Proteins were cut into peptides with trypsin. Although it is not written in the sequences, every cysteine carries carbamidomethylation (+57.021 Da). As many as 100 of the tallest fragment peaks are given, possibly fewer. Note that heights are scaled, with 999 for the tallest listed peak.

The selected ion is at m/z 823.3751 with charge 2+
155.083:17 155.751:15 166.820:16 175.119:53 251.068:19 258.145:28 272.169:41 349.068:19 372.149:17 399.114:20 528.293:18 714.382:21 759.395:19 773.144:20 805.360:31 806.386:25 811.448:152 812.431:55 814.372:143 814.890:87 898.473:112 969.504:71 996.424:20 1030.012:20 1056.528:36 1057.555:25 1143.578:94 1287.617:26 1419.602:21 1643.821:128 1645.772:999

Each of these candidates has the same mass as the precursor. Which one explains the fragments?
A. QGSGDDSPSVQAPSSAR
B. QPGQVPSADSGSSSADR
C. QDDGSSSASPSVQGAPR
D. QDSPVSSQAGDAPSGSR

(C)
The counts of b and y ions that match are 1 for A, 1 for B, 10 for C and 1 for D.

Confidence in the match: 0.99
Matched peaks: y1 = 175.119, y2 = 272.169, y5 = 528.293, y7 = 714.382, y8 = 811.448, y9 = 898.473, y10 = 969.504, y11 = 1056.528, y12 = 1143.578, y14 = 1287.617, b4-NH3 = 399.114, p-H2O^2 = 814.372